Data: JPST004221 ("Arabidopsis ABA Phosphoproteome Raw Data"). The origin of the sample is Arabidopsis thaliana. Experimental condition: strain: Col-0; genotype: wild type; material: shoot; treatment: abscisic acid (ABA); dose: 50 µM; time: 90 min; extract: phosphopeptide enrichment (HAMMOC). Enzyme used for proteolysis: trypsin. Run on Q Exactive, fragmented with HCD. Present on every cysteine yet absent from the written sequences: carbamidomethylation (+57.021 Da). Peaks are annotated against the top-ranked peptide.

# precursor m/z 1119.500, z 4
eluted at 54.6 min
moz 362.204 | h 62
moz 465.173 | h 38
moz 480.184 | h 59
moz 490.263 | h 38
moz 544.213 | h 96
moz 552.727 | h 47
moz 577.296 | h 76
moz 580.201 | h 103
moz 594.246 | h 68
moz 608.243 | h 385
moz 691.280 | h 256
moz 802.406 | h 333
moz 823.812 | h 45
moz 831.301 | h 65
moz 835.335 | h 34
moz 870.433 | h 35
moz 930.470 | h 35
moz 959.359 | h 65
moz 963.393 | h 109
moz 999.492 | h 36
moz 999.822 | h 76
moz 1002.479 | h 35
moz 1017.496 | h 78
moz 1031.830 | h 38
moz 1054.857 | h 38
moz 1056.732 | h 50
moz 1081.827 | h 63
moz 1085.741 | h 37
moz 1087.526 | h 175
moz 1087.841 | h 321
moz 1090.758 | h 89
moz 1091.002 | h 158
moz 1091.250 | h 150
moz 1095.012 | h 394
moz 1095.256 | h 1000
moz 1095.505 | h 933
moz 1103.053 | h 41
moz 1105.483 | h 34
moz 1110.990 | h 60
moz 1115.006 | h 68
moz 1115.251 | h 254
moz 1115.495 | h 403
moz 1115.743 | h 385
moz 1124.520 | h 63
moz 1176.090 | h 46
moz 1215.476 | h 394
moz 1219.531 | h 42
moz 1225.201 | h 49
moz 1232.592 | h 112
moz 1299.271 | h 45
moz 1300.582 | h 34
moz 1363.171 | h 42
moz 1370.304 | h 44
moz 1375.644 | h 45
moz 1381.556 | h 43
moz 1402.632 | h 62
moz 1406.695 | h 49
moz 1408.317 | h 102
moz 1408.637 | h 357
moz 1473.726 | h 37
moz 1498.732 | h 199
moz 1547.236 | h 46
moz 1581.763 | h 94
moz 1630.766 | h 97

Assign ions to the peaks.
362.204 → y(3)
465.173 → b(4)
480.184 → b(8)++
490.263 → y(4)
544.213 → b(9)++
577.296 → y(5)
580.201 → b(5)
608.243 → b(10)++
691.280 → b(12)-H3PO4++
802.406 → y(7)
823.812 → b(14)-NH3++
831.301 → b(7)
930.470 → y(8)
959.359 → b(8)
999.492 → y(27)+++
999.822 → y(27)+++ iso1
1002.479 → y(17)++
1017.496 → y(9)
1095.012 → p-H3PO4++++
1095.256 → p-H3PO4++++ iso1
1095.505 → p-H3PO4++++ iso2
1115.006 → p-H2O++++
1115.251 → p-NH3++++
1115.495 → p-NH3++++ iso1
1115.743 → p-NH3++++ iso2
1176.090 → y(20)++
1215.476 → b(10)
1225.201 → b(32)+++
1232.592 → y(11)
1299.271 → y(34)+++
1363.171 → y(24)++
1381.556 → b(12)-H3PO4
1406.695 → y(25)++
1408.317 → y(37)+++
1473.726 → y(13)
1498.732 → y(27)++
1581.763 → y(29)-H3PO4++
1630.766 → y(29)++

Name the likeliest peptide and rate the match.
- HDPDDNHQQQPS[Phospho]PSSSSSLFSLHQHQQLSQSQPQSQSQK - 0.98

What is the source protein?
Transcription factor TCP14 (TCP14, Q93Z00), residues 47 to 85; the same sequence is also encoded elsewhere (other genes: 2).

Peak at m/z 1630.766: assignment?
That peak, m/z 1630.766, is y(29)++: the last 29 residues (PSPSSSSSLFSLHQHQQLSQSQPQSQSQK), charge 2+.

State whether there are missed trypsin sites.
Count: 0.